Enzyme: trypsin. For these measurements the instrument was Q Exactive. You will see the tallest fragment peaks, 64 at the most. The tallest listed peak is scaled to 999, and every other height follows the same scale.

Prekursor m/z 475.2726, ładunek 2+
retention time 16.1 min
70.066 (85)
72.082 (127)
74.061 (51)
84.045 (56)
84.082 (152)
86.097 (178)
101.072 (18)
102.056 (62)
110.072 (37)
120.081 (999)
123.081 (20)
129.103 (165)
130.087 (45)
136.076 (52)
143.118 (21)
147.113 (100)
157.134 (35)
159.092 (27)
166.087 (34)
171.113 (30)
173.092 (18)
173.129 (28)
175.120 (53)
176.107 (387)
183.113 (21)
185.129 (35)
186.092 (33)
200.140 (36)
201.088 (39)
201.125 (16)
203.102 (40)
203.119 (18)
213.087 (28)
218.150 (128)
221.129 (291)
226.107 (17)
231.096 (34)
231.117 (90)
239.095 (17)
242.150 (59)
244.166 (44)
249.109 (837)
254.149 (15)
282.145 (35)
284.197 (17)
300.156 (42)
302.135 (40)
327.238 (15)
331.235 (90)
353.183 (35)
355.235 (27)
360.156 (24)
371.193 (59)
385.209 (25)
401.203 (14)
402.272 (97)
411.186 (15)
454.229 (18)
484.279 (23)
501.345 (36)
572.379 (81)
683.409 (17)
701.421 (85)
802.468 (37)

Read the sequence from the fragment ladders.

Precursor at m/z 475.2726 and 2+, hence neutral mass 948.531 Da.

y ladder, read from the C-terminal end, beginning with water plus a proton (19.018):
y1 147.113: +128.095 = K
y2 218.150: +71.037 = A
y3 331.235: +113.085 = L/I
y4 402.272: +71.037 = A
y5 501.345: +99.073 = V
y6 572.379: +71.034 = A
y7 701.421: +129.042 = E
y8 802.468: +101.047 = T
Going from the last y ion to the whole peptide (MH+): 147.07 = F

Answer: the peptide is FTEAVALAK, with calculated mass 948.528 Da. The mass differences alone cannot distinguish L from I.

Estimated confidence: firm, 99%
Peak annotations:
72.082  Imm-V
74.061  Imm-T
84.045  Imm-E-H2O
84.082  Imm-K-NH3
86.097  Imm-L/I
102.056  Imm-E
120.081  Imm-F
129.103  y(1)-H2O+
130.087  y(1)-NH3+
143.118  int(AV-CO)
147.113  y(1)+
157.134  int(AL-CO)
171.113  int(AV)
173.092  int(EA-CO)
185.129  int(AL)
200.140  y(2)-H2O+
201.088  int(EA)
201.125  y(2)-NH3+
218.150  y(2)+
221.129  a(2)+
242.150  int(AVA)
282.145  int(EAV-H2O)
284.197  int(VAL)
300.156  int(EAV)
302.135  int(TEA)
331.235  y(3)+
355.235  int(AVAL)
360.156  b(3)-H2O+
371.193  int(EAVA)
401.203  int(TEAV)
402.272  y(4)+
501.345  y(5)+
572.379  y(6)+
683.409  y(7)-H2O+
701.421  y(7)+
802.468  y(8)+